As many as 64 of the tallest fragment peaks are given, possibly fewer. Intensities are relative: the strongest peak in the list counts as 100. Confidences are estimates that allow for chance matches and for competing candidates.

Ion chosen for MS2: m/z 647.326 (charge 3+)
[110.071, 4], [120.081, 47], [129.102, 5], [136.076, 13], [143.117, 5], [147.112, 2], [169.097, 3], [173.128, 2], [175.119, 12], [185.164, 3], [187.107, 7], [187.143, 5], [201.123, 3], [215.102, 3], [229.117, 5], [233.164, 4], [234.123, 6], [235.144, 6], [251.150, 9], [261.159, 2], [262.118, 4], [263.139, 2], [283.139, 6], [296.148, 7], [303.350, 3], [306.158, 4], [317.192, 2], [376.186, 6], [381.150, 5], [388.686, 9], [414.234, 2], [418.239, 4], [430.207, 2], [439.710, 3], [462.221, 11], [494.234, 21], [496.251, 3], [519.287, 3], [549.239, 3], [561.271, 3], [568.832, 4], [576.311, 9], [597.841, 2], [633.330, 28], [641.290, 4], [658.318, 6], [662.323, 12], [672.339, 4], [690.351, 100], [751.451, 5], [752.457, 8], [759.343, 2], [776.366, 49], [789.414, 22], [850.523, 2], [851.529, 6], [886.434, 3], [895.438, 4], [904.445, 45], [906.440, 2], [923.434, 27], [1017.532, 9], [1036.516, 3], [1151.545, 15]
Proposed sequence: LHGGEPANFLDVGGGATAEK
Conf.: 90%
Calculated monoisotopic mass: 1938.9436 Da
Share of listed intensity explained: 59%
Cleavages seen: 9 of 19
Residues whose order the peaks leave open: L1-H2, G3-E5, V12-E19
Matched peaks: 147.112 (y1+) | 789.414 (y9+) | 904.445 (y10+) | 251.150 (b2+) | 494.234 (b5+) | 296.148 (b6++) | 662.323 (b7+) | 776.366 (b8+) | 388.686 (b8++) | 923.434 (b9+) | 462.221 (b9++) | 1036.516 (b10+) | 1151.545 (b11+) | 129.102 (y1-H2O+) | 672.339 (y8-H2O+) | 886.434 (y10-H2O+) | 759.343 (b8-NH3+) | 895.438 (a9+) | 169.097 (int(PA)) | 187.107 (int(DV-CO)) | 201.123 (int(LD-CO)) | 215.102 (int(DV)) | 229.117 (int(LD)) | 233.164 (int(FL-CO)) | 234.123 (int(NF-CO)) | 261.159 (int(FL)) | 262.118 (int(NF)) | 283.139 (int(PAN)) | 376.186 (int(FLD)) | 381.150 (int(HGGE)) | 430.207 (int(PANF)) | 658.318 (int(PANFLD)) | 110.071 (imm(H)) | 120.081 (imm(F))

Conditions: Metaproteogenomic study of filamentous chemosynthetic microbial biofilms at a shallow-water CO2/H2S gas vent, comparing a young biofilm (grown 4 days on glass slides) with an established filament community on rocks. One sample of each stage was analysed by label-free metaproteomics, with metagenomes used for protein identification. Proteins were cut into peptides with trypsin.